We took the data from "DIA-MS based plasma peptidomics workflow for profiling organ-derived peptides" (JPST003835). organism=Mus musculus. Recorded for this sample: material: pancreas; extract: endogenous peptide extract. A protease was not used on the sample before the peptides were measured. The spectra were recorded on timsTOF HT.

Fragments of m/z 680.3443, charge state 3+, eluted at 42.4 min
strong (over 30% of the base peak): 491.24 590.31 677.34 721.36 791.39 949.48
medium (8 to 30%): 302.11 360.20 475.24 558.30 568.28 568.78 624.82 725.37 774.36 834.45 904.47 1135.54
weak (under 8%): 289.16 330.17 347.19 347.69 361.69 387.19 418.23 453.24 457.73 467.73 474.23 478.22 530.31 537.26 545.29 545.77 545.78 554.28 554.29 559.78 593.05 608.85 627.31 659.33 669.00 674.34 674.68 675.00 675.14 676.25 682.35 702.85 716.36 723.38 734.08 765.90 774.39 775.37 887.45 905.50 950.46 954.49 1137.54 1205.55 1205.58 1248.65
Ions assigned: 791.39 = y7, 949.48 = b8, 491.24 = y4, 677.34 = y6, 590.31 = y5, 721.36 = b6, 834.45 = b7, 1135.54 = b9, 558.30 = b5, 904.47 = y8, 774.36 = y7-NH3, 568.78 = b9^2+ iso1, 568.28 = b9^2+, 475.24 = b8^2+, 624.82 = b10^2+, 302.11 = int DW, 360.20 = y3, 725.37 = b12^2+, 1248.65 = b10, 716.36 = b12-H2O^2+, 659.33 = y6-H2O, 1205.58 = y10, 289.16 = y2, 545.78 = y9^2+, 559.78 = b9-NH3^2+, 387.19 = y7-H2O^2+, 537.26 = y9-NH3^2+, 887.45 = y8-NH3, 530.31 = a5, 674.34 = precursor-H2O^3+
Interpretation: TRVSNYIDWINSVMARN
ID confidence: near certain
Modified residues: none; Calculated mass: 2038.0054 Da; Backbone bonds with an ion: 11 of 16; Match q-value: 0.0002; Source protein: Chymotrypsin-like elastase family member 2A (Cela2a, P05208); Protein's organism: Mus musculus